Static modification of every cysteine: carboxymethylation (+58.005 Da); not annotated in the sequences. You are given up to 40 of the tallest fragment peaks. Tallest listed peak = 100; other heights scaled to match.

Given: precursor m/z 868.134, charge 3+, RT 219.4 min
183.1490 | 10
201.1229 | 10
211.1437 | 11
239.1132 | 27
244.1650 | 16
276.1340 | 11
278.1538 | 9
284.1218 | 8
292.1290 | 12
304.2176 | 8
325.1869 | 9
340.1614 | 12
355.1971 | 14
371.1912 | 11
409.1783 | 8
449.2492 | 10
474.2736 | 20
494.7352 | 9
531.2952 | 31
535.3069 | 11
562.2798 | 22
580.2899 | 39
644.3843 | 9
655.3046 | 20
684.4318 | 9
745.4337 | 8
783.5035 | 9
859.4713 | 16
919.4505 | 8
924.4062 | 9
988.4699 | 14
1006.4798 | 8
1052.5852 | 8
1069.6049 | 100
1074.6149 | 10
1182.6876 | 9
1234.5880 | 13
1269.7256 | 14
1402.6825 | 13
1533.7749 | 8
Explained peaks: 278.15 is y2 +MK, 474.27 is y4 +PV, 531.30 is y5 +G, 644.38 is y6 +L, 745.43 is y7 +T, 859.47 is y8 +N, 1069.60 is y10 +PL, 535.31 is y10^2, 1182.69 is y11 +L, 1269.73 is y12 +S, 239.11 is b2 +HT, 449.25 is b4 +PL, 580.29 is b5 +M, 919.45 is b8 +PNQ, 1006.48 is b9 +S, 1234.59 is b11 +ID, 1533.77 is b14 +VSL, 1052.59 is y10-NH3, 562.28 is b5-H2O, 988.47 is b9-H2O, 494.74 is b9-H2O^2, 1402.68 is b13-H2O, 183.15 is internal PL-CO, 201.12 is internal SI, 211.14 is internal PL, 325.19 is internal PLN, 340.16 is internal PNQ, 655.30 is internal PNQSID
Match: HTPLMPNQSIDVSLPLNTLGPVMK
Confidence in the match: very strong, 99%
Cleavages seen: 15 of 23; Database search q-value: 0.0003; Specificity: one end was not made by the enzyme; Order not shown by the fragments: H1-T2, P3-L4, P6-Q8, I10-D11, P15-L16, P21-V22, M23-K24

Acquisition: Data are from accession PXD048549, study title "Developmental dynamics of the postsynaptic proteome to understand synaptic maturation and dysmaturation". Species listed for the study: Callithrix jacchus and Mus musculus. The sample: health: normal; time: adult; extract: postsynaptic density fraction. enzyme=trypsin. Spectra from Q Exactive HF-X, fragmentation method HCD.